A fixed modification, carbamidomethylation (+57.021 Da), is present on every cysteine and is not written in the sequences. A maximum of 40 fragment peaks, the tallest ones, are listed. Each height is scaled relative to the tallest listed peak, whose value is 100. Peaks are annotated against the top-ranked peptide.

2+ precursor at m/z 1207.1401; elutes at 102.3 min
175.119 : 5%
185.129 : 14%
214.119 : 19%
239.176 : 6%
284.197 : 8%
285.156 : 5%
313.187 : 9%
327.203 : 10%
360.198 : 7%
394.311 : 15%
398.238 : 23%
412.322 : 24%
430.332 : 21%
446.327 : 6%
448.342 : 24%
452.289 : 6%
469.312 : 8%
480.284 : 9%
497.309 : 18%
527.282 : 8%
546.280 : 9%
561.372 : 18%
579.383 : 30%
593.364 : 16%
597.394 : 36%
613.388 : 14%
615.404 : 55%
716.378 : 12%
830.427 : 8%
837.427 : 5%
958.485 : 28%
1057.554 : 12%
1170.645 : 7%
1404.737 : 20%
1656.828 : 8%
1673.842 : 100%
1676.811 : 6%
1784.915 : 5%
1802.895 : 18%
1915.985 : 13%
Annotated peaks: 175.119 y1, 360.198 y3, 546.280 y4, 716.378 y6, 830.427 y7, 958.485 y9, 1057.554 y10, 1170.645 y11, 1404.737 y13, 1673.842 y16, 837.427 y16++, 1802.895 y17, 1915.985 y18, 185.129 b2, 284.197 b3, 398.238 b4, 497.309 b5, 1656.828 y16-NH3, 480.284 b5-NH3, 593.364 b6-NH3, 469.312 a5, 214.119 VN internal, 285.156 NGI internal, 313.187 VNV internal, 327.203 LVN internal
Rank 1: ALVNVLEPGDSFLVGANGIWGQR via the M+1 peak 0.90
Mods: none | Elemental formula: C109H170N30O32 | Calculated mass: 2411.2597 Da | Explained intensity: 59% | Bonds covered: 15 of 22 | Species: Homo sapiens | Observed mass: 2412.266 Da (M+1 peak)

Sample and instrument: The analysed material came from Homo sapiens. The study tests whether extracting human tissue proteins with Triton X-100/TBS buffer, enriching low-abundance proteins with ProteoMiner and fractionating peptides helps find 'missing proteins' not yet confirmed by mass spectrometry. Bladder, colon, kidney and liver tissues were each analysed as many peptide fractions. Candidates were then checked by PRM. Conditions of this sample: material: liver tissue; method: LC-MS/MS, Q Exactive HF. The technique used to fragment the peptides was HCD.